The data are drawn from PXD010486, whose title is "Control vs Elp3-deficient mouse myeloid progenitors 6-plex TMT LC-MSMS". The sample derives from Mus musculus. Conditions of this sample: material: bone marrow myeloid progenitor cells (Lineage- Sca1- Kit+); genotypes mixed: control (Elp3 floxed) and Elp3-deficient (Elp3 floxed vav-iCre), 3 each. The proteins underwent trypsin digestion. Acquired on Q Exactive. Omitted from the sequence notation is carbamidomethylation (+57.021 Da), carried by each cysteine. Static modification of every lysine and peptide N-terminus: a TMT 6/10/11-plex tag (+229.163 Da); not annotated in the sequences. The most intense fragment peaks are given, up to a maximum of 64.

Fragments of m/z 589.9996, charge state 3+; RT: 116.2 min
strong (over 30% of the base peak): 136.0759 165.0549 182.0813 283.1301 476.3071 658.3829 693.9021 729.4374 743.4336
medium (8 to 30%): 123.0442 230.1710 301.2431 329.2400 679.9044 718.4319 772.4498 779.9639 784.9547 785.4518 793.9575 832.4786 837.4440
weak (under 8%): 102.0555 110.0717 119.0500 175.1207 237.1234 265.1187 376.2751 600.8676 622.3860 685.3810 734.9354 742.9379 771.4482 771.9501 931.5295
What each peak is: 182.0813 -> y1 +Y; 283.1301 -> y2 +T; 837.4440 -> y7; 329.2400 -> b1 +V; 476.3071 -> b2 +F; 718.4319 -> b4 +LE; 832.4786 -> b5 +N; 600.8676 -> b8^2 +VIR; 658.3829 -> b9^2 +D; 693.9021 -> b10^2 +A; 743.4336 -> b11^2 +V; 793.9575 -> b12^2 +T; 265.1187 -> y2-H2O; 685.3810 -> b10-NH3^2; 784.9547 -> b12-H2O^2; 785.4518 -> b12-NH3^2; 301.2431 -> a1; 102.0555 -> imm E; 136.0759 -> imm Y; 230.1710 -> tag ion
Hits:
  VFLENVIRDAVTY (very high)
Mods: only the fixed ones; Formula: C79[13C]4H131N18[15N]O23; Calculated monoisotopic mass: 1766.9770 Da; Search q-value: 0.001; Precursor neutral mass: 1766.977 Da